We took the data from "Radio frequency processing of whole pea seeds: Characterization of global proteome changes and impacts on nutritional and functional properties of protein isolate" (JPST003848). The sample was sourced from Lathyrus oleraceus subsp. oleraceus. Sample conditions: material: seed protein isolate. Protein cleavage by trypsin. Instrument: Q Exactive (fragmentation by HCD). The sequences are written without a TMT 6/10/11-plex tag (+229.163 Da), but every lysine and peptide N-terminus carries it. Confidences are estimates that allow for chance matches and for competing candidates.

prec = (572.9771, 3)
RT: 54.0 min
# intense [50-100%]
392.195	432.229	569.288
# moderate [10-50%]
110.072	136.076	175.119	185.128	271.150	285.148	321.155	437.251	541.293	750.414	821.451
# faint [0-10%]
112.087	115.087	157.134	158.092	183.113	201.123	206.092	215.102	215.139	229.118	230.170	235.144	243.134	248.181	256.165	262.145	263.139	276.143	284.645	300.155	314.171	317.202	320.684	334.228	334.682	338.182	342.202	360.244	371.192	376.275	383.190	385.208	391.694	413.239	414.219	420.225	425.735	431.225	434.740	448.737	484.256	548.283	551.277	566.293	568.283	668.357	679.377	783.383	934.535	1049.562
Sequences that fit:
#1 SDHVDLAALEVYR | 99%
Calculated monoisotopic mass: 1715.9045 Da
Precursor error: +2.9 ppm
Cleavages seen: 12 of 12
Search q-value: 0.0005
From protein: Alpha-dioxygenase PIOX (alphaDOX1, Q5GQ66)
Position in protein: 478-490
Taxon: Pisum sativum
Precursor neutral mass: 1715.909 Da
Order not shown by the fragments: none
Peak labels: [(175.119, "y1"), (338.182, "y2"), (437.251, "y3"), (566.293, "y4"), (679.377, "y5"), (750.414, "y6"), (821.451, "y7"), (934.535, "y8"), (1049.562, "y9"), (317.202, "b1"), (432.229, "b2"), (569.288, "b3"), (285.148, "b3^2"), (668.357, "b4"), (334.682, "b4^2"), (783.383, "b5"), (392.195, "b5^2"), (448.737, "b6^2"), (484.256, "b7^2"), (158.092, "y1-NH3"), (321.155, "y2-NH3"), (420.225, "y3-NH3"), (548.283, "y4-H2O"), (414.219, "b2-H2O"), (551.277, "b3-H2O"), (276.143, "b3-H2O^2"), (383.190, "b5-H2O^2"), (541.293, "a3"), (157.134, "int LA-CO"), (185.128, "int LA"), (201.123, "int DL-CO"), (215.102, "int VD"), (215.139, "int LE-CO"), (229.118, "int DL"), (235.144, "int VY-CO"), (243.134, "int LE"), (256.165, "int LAA"), (263.139, "int VY"), (300.155, "int DLA"), (314.171, "int ALE"), (342.202, "int LEV"), (371.192, "int DLAA"), (385.208, "int AALE"), (413.239, "int ALEV"), (110.072, "imm. H"), (112.087, "imm. R-NH3"), (136.076, "imm. Y"), (230.170, "whole tag")]